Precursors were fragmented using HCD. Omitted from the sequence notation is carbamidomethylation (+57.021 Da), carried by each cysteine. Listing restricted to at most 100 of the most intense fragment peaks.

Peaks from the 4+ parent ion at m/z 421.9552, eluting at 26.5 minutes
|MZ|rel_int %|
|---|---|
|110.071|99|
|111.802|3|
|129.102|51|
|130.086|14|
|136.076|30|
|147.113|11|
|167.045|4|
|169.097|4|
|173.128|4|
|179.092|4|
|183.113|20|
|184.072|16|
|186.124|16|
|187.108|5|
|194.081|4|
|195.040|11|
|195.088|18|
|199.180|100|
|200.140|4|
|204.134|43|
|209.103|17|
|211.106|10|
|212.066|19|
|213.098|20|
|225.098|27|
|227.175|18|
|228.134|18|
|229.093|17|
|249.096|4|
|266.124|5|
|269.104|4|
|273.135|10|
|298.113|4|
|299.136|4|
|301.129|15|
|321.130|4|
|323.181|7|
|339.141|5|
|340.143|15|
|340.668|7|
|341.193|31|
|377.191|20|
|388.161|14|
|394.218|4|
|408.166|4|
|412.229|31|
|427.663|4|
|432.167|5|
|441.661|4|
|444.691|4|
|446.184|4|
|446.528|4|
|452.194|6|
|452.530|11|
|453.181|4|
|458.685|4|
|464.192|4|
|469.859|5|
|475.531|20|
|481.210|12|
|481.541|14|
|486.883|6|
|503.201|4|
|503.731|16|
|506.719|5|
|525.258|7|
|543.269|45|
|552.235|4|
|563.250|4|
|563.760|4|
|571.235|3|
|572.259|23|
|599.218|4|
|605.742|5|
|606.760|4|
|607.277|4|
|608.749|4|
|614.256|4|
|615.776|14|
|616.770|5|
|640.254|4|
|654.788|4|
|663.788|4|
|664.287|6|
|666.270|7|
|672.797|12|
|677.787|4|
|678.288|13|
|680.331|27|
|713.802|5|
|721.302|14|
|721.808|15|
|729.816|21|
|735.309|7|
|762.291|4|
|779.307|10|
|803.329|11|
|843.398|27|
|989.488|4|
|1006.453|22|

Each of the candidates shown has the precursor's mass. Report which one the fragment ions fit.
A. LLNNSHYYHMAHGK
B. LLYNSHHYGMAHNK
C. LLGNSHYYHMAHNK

LLNNSHYYHMAHGK, candidate A. Matched b and y ion counts: 16 for A, 5 for B and 5 for C.

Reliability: 0.99
Peak labels: imm(H) 110.071, y1-H2O 129.102, y1-NH3 130.086, imm(Y) 136.076, y1 147.113, y2-H2O 186.124, y2-NH3 187.108, int(HG) 195.088, a2 199.180, int(LN-CO) 200.140, y2 204.134, int(AH) 209.103, int(SH) 225.098, b2 227.175, int(LN) 228.134, int(NN) 229.093, int(AHG) 266.124, int(HM) 269.104, int(HY-CO) 273.135, int(HY) 301.129, int(NSH-H2O) 321.130, y3-H2O 323.181, int(NSH) 339.141, int(HMA) 340.143, y6(2+) 340.668, y3 341.193, int(SHY) 388.161, y4-H2O 394.218, y4 412.229, int(YHM) 432.167, int(NNSH) 453.181, int(HYY) 464.192, y12(3+) 486.883, y8(2+) 503.731, y5 543.269, y9(2+) 572.259, y10(2+) 615.776, y11-H2O(2+) 663.788, y11-H2O(2+) 13C 664.287, y11(2+) 672.797, y6 680.331, y12-NH3(2+) 721.302, y12-NH3(2+) 13C 721.808, y12(2+) 729.816, y7 843.398, y8 1006.453